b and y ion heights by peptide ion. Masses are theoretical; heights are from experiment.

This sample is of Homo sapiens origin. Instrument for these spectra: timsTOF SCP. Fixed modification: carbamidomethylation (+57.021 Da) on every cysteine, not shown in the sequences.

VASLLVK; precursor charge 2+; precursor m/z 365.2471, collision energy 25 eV
246.181 23 y(2)
359.265 22 y(3)
371.229 12 b(4)
472.349 31 y(4)
484.313 18 b(5)
559.381 42 y(5)
630.419 100 y(6)

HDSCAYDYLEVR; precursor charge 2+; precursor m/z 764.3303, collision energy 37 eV
253.093 66 b(2)
274.187 85 y(2)
500.156 41 b(4)
516.314 79 y(4)
571.193 93 b(5)
679.377 17 y(5)
734.256 67 b(6)
794.404 70 y(6)
849.283 19 b(7)
957.468 65 y(7)
1028.505 100 y(8)
1188.535 49 y(9)
1275.567 75 y(10)
1353.542 51 b(11)
1390.594 41 y(11)

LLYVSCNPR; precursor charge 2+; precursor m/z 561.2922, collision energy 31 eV
386.215 60 y(3)
546.245 43 y(4)
633.277 100 y(5)
732.346 22 y(6)
736.370 39 b(6)
895.409 84 y(7)
1008.493 53 y(8)